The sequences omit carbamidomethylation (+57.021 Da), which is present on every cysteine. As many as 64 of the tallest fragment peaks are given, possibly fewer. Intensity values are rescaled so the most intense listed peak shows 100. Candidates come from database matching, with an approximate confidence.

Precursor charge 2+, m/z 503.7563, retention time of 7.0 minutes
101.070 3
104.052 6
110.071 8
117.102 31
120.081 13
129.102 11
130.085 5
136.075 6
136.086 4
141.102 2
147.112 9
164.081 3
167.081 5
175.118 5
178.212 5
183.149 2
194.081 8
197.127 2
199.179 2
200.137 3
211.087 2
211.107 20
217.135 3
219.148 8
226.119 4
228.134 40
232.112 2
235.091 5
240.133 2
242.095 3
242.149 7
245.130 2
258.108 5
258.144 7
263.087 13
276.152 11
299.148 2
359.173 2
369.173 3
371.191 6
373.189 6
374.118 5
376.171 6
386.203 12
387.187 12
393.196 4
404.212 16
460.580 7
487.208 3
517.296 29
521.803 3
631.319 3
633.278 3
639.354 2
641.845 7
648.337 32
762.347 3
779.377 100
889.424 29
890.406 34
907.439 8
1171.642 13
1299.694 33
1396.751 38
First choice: VQMMLQEK
Confidence in the match: firm
Close rivals: none
Modifications: none; Calculated monoisotopic mass: 1005.4987 Da; Precursor error: -0.7 ppm; Bonds covered: 7 of 7; Precursor neutral mass: 1005.498 Da; Order not fixed by the main ion series: none
Fragment ions:
101.070 3 imm(Q)
104.052 6 imm(M)
110.071 8 unknown
117.102 31 unknown
120.081 13 unknown
129.102 11 y1-H2O
130.085 5 y1-NH3
136.075 6 unknown
136.086 4 unknown
141.102 2 unknown
147.112 9 y1
164.081 3 unknown
167.081 5 unknown
175.118 5 unknown
178.212 5 unknown
183.149 2 unknown
194.081 8 unknown
197.127 2 unknown
199.179 2 unknown
200.137 3 a2
211.087 2 unknown
211.107 20 b2-NH3
217.135 3 int ML-CO
219.148 8 unknown
226.119 4 unknown
228.134 40 b2
232.112 2 unknown
235.091 5 int MM-CO
240.133 2 unknown
242.095 3 unknown
242.149 7 int LQ
245.130 2 int ML
258.108 5 int QE
258.144 7 y2-H2O
263.087 13 int MM
276.152 11 y2
299.148 2 unknown
359.173 2 b3
369.173 3 unknown
371.191 6 int LQE
373.189 6 int MLQ
374.118 5 unknown
376.171 6 int MML
386.203 12 y3-H2O
387.187 12 y3-NH3
393.196 4 unknown
404.212 16 y3
460.580 7 unknown
487.208 3 unknown
517.296 29 y4
521.803 3 unknown
631.319 3 unknown
633.278 3 unknown
639.354 2 unknown
641.845 7 unknown
648.337 32 y5
762.347 3 y6-NH3
779.377 100 y6
889.424 29 y7-H2O
890.406 34 y7-NH3
907.439 8 y7
1171.642 13 unknown
1299.694 33 unknown
1396.751 38 unknown

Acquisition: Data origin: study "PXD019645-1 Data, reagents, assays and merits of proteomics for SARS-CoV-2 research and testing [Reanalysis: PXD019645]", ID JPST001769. The digesting enzyme was trypsin. Spectra from Orbitrap Fusion Lumos.